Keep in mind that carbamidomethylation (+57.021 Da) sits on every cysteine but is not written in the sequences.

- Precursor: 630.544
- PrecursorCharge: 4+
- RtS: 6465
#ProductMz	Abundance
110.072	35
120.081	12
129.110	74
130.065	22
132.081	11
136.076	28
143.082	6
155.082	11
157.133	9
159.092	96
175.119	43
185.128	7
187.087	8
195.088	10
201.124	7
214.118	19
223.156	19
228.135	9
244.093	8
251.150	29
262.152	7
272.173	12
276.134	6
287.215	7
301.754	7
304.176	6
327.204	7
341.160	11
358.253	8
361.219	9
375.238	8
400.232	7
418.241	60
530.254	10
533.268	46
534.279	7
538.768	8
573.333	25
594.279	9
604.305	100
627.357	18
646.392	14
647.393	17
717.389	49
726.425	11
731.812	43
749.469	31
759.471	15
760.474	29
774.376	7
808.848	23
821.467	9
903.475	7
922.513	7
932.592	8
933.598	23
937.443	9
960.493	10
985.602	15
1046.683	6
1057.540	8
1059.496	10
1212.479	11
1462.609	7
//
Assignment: HLAWHEGLDQCDPGWLADGSVR
Posterior probability: 99%
Modifications: only the fixed ones
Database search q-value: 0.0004
Protein match: Neurocan core protein (NCAN, O14594)
Taxon: Homo sapiens
Termini: one end was not made by the enzyme
Order not fixed by the main ion series: H1-L2, A3-D9, C11-D12, S20-V21
Assignments: {"175.12": "y1 +R", "361.22": "y3 +SV", "418.24": "y4 +G", "533.27": "y5 +D", "604.31": "y6 +A", "717.39": "y7 +L", "903.48": "y8 +W", "960.49": "y9 +G", "1057.54": "y10 +P", "251.15": "b2 +HL", "1059.50": "b9", "530.25": "b9++", "594.28": "b10++ +Q", "1462.61": "b12 +CD", "731.81": "b12++", "808.85": "b14++ +PG", "400.23": "y4-H2O", "304.18": "b3-H2O", "223.16": "a2", "155.08": "internal-PG", "157.13": "internal-LA-CO", "185.13": "internal-LA", "244.09": "internal-DQ", "341.16": "internal-PGW", "110.07": "imm H", "159.09": "imm W"}

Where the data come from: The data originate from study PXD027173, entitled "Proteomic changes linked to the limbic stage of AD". Organism of origin: Homo sapiens. Sample details: material: brain tissue, entorhinal cortex; clinical group: Alzheimer's disease (Braak stage III-IV); extract: NAS-d3 chemical acetylation, unenriched peptides (global proteome and acetylome). Digested with trypsin. Note that the data were acquired on Q Exactive HF with HCD fragmentation.